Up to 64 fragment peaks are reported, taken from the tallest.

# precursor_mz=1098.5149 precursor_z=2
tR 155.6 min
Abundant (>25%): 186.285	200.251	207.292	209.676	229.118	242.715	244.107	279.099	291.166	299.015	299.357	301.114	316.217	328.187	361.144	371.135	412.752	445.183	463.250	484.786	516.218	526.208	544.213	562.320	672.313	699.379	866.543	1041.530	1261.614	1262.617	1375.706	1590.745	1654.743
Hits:
#1 GGDGWAYDIGYGGLDHVTASGK: very likely
Molecular formula: C97H138N26O33; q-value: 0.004; Taxon: Chlorobaculum tepidum; Observed mass: 2195.015 Da; Cleavage: one end was not made by the enzyme; Residues the ladder does not order: G1-A6, Y7-I9, G10-Y11, G12-D15, T18-A19, S20-K22
Assignments: y11 = 1041.530, y13 = 1261.614, y7 = 699.379, b6 = 544.213, y3 = 291.166, b6-H2O = 526.208, y6 = 562.320, y5 = 463.250, a6 = 516.218

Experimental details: The sample comes from Chlorobaculum tepidum TLS. The protease here was trypsin. The spectra were recorded with HCD fragmentation.